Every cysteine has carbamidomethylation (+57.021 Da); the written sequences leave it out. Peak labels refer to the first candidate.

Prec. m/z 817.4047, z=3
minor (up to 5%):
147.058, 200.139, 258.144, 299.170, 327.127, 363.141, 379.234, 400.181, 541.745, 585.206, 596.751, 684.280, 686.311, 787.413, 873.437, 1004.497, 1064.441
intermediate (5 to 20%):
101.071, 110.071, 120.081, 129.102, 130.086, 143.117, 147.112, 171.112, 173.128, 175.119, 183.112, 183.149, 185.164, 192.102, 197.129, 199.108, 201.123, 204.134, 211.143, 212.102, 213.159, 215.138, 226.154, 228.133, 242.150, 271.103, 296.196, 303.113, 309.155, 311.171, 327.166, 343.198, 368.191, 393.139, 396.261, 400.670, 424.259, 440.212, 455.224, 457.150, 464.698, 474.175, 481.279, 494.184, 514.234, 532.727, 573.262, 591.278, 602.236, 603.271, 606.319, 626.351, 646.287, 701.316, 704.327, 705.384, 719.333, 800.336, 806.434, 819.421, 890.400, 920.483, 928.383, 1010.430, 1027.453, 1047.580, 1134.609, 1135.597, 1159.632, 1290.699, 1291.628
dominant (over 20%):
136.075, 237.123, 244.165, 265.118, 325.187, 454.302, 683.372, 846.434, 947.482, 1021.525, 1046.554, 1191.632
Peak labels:
101.071,Imm-Q
129.102,y1-H2O
130.086,y1-NH3
136.075,Imm-Y
147.112,y1
226.154,y2-H2O
244.165,y2
303.113,int GNM
309.155,int PTQ-H2O
327.127,int GGDP
327.166,int PTQ
393.139,int YGGD
454.302,y4
455.224,int PTQQ
626.351,y6
683.372,y7
846.434,y8
947.482,y9
1046.554,y10
1064.441,b9
1159.632,y11
Top hit: [Carbamyl]-YTPTQQGNMQVLVTYGGDPIPK (90%)
Theoretical neutral mass: 2449.1948 Da | Matched intensity: 37% | From protein: Filamin-B (FLNB, O75369) | Stretches of unproven order: Y1-M9, Q10-V11, G17-D18, P19-I20

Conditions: Taxon: Homo sapiens. The sample: run type: fraction series; strain: MHCC97H; material: cells; health: hepatocellular carcinoma; method: Q Exactive, data-dependent LC-MS/MS. The data were collected using HCD fragmentation.